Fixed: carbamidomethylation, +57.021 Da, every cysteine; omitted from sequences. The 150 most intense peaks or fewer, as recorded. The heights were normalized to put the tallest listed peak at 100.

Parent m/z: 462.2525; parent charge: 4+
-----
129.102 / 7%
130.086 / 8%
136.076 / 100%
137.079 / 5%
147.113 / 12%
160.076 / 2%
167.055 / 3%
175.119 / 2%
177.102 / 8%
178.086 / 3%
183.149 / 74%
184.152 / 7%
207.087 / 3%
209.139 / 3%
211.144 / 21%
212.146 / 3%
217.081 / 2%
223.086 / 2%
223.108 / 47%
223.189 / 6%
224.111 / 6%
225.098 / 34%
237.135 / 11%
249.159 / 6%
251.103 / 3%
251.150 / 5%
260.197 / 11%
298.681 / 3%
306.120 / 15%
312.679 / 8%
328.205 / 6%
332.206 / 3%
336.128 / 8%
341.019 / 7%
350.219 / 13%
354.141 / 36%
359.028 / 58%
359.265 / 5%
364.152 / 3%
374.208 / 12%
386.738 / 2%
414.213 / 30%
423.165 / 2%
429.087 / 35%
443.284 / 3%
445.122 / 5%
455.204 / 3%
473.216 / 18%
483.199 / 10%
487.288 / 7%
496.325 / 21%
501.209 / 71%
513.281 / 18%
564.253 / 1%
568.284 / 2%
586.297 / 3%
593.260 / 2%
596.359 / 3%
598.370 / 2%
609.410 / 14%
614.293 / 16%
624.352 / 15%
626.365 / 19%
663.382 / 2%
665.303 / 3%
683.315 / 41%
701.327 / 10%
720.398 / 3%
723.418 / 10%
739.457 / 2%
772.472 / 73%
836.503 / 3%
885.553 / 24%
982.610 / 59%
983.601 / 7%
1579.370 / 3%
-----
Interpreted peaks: y1 +K = 147.113; y2 +L = 260.197; y3 +V = 359.265; y4 +H = 496.325; y5 +L = 609.410; y6 +Y = 772.472; y6^2+ = 386.738; y7 +I = 885.553; y7^2+ = 443.284; y8 +P = 982.610; y8^3+ = 328.205; b2 +HS = 225.098; b3 +E = 354.141; b4 +F = 501.209; b5 +I = 614.293; b6 +S = 701.327; y1-H2O = 129.102; y1-NH3 = 130.086; b2-H2O = 207.087; b3-H2O = 336.128; b4-H2O = 483.199; b6-H2O = 683.315; a4 = 473.216; a5 = 586.297; PI-CO internal = 183.149; HV-CO internal = 209.139; PI internal = 211.144; SE internal = 217.081; SY-CO internal = 223.108; HV internal = 237.135; SY internal = 251.103; LH internal = 251.150; LHV internal = 350.219; SEF internal = 364.152; YPI internal = 374.208; YLH internal = 414.213; PIYL internal = 487.288; YLHV internal = 513.281; PIYLH internal = 624.352; PIYLHV internal = 723.418; imm(Y) = 136.076; imm(Y) isotope = 137.079; PI-CO internal isotope = 184.152; PI internal isotope = 212.146; SY-CO internal isotope = 224.111
Ranking:
* HSEFISYPIYLHVLK, probability 0.99
Precursor error: -0.9 ppm
Matched intensity: 80%
Bond coverage: 13 of 14
Stretches of unproven order: H1-S2

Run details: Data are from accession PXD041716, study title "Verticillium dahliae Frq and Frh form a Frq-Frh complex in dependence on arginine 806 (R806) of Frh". In terms of species, the sample is from Verticillium dahliae JR2. Conditions of this sample: strain: JR2; material: mycelium; medium: simulated xylem medium; time: 2 days; extract: GFP pull-down eluate. The digest was prepared with trypsin. MS instrument: Q Exactive HF. Fragment m/z values are singly charged equivalents where a charge could be assigned, and as recorded otherwise.